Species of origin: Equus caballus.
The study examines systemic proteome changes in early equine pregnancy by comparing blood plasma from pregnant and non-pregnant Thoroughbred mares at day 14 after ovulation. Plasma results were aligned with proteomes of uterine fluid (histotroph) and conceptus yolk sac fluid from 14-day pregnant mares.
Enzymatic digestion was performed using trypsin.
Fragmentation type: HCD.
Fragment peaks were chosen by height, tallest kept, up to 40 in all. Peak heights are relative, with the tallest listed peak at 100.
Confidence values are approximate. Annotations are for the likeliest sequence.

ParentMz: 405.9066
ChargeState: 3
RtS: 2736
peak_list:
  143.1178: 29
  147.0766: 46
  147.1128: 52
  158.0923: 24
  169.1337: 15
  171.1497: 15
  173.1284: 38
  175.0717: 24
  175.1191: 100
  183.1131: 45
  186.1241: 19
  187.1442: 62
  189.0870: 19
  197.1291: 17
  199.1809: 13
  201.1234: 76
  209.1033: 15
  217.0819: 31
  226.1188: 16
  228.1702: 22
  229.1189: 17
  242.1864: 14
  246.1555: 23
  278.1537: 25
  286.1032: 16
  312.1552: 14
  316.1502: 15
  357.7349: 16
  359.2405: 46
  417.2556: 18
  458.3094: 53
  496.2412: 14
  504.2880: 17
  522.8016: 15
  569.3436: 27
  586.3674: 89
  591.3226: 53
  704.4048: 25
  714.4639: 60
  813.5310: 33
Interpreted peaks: 175.1191: y1, 246.1555: y2, 359.2405: y3, 458.3094: y4, 586.3674: y5, 714.4639: y6, 357.7349: y6++, 813.5310: y7, 175.0717: b2, 158.0923: y1-NH3, 569.3436: y5-NH3, 286.1032: b3-H2O, 147.0766: a2, 189.0870: int SE-CO, 201.1234: int EV-CO, 217.0819: int SE, 228.1702: int VK, 229.1189: int EV, 316.1502: int SEV
Putative peptide: SSEVVKQVLAR
Reliability: confident
Elemental formula: C52H94N16O17
Calculated mass: 1214.6983 Da
Mass error: -0.3 ppm
Explained intensity: 58%
Backbone bonds with an ion: 8 of 10
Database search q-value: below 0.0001
Protein: aldehyde dehydrogenase [NAD(P)(+)] (ALDH3B1, A0A9L0R9X0)
Location: 479-489
Species: Equus caballus
Neutral mass: 1214.698 Da